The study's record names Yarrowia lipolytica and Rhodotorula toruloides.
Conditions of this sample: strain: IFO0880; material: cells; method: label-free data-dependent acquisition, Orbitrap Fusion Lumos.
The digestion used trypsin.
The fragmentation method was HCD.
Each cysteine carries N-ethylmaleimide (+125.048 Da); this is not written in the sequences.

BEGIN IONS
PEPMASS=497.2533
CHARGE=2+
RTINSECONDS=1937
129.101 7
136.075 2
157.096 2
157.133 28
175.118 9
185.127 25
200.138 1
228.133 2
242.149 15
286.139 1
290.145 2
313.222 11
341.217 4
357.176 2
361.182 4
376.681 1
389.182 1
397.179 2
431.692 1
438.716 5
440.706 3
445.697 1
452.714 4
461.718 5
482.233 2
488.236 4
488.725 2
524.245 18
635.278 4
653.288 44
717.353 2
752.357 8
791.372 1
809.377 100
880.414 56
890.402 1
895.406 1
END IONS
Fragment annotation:
mz,ion
175.118,y1
290.145,y2
361.182,y3
524.245,y4
653.288,y5
752.357,y6
376.681,y6++
809.377,y7
880.414,y8
440.706,y8++
185.127,b2
242.149,b3
341.217,b4
635.278,y5-H2O
791.372,y7-H2O
157.133,a2
313.222,a4
129.101,int. GV-CO
157.096,int. GV
228.133,int. AGV
286.139,int. GVE
357.176,int. AGVE
136.075,Imm-Y
Proposed sequence: IAGVEYADR, probability 99%
Elemental formula: C43H68N12O15
Calculated monoisotopic mass: 992.4927 Da
Intensity explained: 92%
Backbone bonds with an ion: 8 of 8
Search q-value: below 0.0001
Residues whose order the peaks leave open: none